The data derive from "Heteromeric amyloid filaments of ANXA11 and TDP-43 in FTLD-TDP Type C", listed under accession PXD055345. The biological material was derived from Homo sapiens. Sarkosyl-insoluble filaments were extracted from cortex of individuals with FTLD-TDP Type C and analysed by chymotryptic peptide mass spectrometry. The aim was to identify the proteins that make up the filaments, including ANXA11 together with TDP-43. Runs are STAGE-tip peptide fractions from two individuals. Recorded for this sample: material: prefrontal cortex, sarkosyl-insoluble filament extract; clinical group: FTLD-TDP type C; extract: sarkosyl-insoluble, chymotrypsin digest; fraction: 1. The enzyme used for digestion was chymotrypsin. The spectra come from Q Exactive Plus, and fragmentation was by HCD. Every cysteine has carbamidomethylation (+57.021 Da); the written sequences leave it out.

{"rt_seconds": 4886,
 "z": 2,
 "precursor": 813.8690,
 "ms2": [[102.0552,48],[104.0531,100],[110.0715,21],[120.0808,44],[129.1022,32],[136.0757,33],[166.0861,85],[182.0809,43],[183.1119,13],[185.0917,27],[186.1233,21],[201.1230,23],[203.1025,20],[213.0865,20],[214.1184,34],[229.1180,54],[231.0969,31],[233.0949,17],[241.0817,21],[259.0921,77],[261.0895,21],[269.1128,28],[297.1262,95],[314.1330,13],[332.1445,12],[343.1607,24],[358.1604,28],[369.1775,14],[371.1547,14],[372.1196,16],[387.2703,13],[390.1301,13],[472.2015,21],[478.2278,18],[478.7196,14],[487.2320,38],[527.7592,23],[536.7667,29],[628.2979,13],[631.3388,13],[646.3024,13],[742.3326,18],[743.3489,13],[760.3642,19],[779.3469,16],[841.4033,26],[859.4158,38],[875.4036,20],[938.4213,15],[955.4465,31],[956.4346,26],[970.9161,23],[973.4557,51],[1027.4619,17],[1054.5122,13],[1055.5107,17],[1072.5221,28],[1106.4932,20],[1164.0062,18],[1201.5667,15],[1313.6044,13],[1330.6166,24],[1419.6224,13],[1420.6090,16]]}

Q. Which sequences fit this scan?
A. ETSAKENVNVEEMF
Posterior probability: 0.99

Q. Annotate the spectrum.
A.
a1 102.0552
imm(M) 104.0531
imm(F) 120.0808
y1 166.0861
NV-28 internal 186.1233
VE-28 internal 201.1230
a2 203.1025
b2-18 213.0865
NV internal 214.1184
VE internal 229.1180
b2 231.0969
EM-28 internal 233.0949
EE-18 internal 241.0817
EE internal 259.0921
EM internal 261.0895
y2 297.1262
ENV internal 343.1607
VEE internal 358.1604
b4-18 371.1547
EEM-18 internal 372.1196
EEM internal 390.1301
NVEE internal 472.2015
b9-18^2 478.2278
b9-17^2 478.7196
b9^2 487.2320
b10-18^2 527.7592
b10^2 536.7667
b6-18 628.2979
b6 646.3024
b7-18 742.3326
b8-18 841.4033
b8 859.4158
b9-18 955.4465
b9-17 956.4346
b9 973.4557
b10-18 1054.5122
b10 1072.5221
b11 1201.5667
b12 1330.6166

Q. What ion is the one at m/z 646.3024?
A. Peak at m/z 646.3024, assigned b6: the first 6 residues (ETSAKE), charge 1+.

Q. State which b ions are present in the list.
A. b2, b6, b8, b9, b10, b11 and b12.

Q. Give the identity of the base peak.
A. The annotation at m/z 104.0531 is imm(M), which stands for the immonium ion of methionine.

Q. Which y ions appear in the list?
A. y1 and y2.